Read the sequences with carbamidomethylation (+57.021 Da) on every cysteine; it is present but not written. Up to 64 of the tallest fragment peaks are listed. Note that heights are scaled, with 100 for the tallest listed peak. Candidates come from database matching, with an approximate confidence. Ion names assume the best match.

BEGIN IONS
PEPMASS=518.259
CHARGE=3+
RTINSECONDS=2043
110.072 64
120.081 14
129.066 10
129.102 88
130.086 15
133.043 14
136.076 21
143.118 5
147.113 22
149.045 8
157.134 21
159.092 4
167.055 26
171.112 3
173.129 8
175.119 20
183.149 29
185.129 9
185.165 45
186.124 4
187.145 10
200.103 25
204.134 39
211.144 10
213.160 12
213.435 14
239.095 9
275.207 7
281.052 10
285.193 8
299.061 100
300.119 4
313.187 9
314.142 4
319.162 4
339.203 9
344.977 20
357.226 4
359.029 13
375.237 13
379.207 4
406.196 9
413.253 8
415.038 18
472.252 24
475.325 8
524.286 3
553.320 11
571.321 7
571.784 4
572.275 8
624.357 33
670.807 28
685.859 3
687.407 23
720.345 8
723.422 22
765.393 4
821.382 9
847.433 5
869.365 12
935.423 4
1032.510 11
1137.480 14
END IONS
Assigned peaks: 129.102 [y1-H2O] | 185.165 [a2] | 204.134 [y2] | 670.807 [y12^2] | 472.252 [SLRN(deam) internal] | 723.422 [b7-H2O] | 147.113 [y1] | 136.076 [imm Y] | 130.086 [y1-NH3] | 869.365 [y8] | 213.160 [b2] | 406.196 [y4] | 285.193 [b5^2] | 720.345 [y13^2] | 319.162 [y3] | 186.124 [y2-H2O] | 357.226 [SLR internal]
First choice: IVSLRN(deam)GYENSDGK (confidence 90%); else IVSLRNGYEN(deam)SDGK (confidence 5%)
Localization is not certain.
PTMs: deamidation on N6
Elemental formula: C65H105N19O25
Monoisotopic mass: 1551.7529 Da
Intensity explained: 35%
Cleavages seen: 8 of 13
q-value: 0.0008
Organism: Dreissena polymorpha
Precursor neutral mass: 1551.755 Da

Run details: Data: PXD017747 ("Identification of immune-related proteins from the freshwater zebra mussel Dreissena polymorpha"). Sample: Dreissena polymorpha. Hemolymph centrifuged into hemocytes (Tri-reagent extraction) and plasma (acetone precipitation); short SDS-PAGE migration, single band, trypsin digestion; nanoLC C18 90 min gradient, Q Exactive HF data-dependent Top20, spectral counting. Peptides were produced with trypsin as the protease. Acquisition instrument: Q Exactive HF.